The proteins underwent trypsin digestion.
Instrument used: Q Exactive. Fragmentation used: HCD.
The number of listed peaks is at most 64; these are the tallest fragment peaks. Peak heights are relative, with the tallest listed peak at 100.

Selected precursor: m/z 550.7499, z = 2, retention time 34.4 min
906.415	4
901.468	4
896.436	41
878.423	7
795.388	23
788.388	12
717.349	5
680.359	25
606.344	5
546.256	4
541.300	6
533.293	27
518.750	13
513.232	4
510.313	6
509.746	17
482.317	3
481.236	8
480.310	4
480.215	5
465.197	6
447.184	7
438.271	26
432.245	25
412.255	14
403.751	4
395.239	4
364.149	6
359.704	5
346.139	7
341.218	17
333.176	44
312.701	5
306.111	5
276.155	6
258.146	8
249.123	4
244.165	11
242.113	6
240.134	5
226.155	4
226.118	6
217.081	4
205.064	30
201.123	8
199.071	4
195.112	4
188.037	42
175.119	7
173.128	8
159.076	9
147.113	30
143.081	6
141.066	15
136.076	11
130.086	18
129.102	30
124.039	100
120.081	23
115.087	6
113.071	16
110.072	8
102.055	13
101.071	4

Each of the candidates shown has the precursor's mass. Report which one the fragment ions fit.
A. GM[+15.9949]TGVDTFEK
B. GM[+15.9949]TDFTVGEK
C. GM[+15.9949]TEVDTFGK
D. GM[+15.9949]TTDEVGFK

GM[+15.9949]TDFTVGEK, labeled B. Compare the matched b and y ions: 6 for A, 10 for B, 5 for C and 5 for D.

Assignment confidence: very high
Annotation:
102.055,imm E
120.081,imm F
129.102,y1-H2O+
130.086,y1-NH3+
141.066,b2-CH4SO+
147.113,y1+
205.064,b2+
242.113,b3-CH4SO+
258.146,y2-H2O+
276.155,y2+
306.111,b3+
333.176,y3+
346.139,int. TDF-H2O
364.149,int. TDF
432.245,y4+
465.197,int. TDFT
513.232,y9-H2O++
518.750,parent-CH4SO++
533.293,y5+
680.359,y6+
795.388,y7+
878.423,y8-H2O+
896.436,y8+